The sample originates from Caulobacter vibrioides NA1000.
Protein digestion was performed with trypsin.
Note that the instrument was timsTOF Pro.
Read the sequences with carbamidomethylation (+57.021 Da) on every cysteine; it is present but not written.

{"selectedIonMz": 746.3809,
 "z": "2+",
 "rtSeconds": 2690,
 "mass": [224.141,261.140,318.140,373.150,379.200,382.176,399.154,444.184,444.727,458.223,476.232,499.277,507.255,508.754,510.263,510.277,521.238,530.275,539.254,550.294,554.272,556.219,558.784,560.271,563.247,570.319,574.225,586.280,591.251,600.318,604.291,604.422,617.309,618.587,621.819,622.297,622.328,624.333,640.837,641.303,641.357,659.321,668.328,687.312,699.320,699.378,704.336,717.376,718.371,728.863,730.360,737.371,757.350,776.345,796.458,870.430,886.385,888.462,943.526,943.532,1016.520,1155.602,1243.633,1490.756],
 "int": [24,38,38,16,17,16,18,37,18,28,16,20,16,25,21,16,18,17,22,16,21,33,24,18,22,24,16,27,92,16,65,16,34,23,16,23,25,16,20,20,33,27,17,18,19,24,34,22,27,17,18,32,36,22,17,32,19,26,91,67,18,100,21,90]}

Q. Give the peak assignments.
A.
261.140 → y2
476.232 → y4
604.291 → y5
717.376 → y6
444.184 → b4
591.251 → b5
704.336 → b6
888.462 → b8
1016.520 → b9
458.223 → y4-H2O
586.280 → y5-H2O
699.378 → y6-H2O
574.225 → b5-NH3
687.312 → b6-NH3
757.350 → b7-H2O
870.430 → b8-H2O
737.371 → precursor-H2O^2

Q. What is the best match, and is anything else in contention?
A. SNQNFLALQSQLE (strong)

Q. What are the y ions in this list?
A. y2, y4, y5 and y6.

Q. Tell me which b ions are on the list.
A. b4, b5, b6, b8 and b9.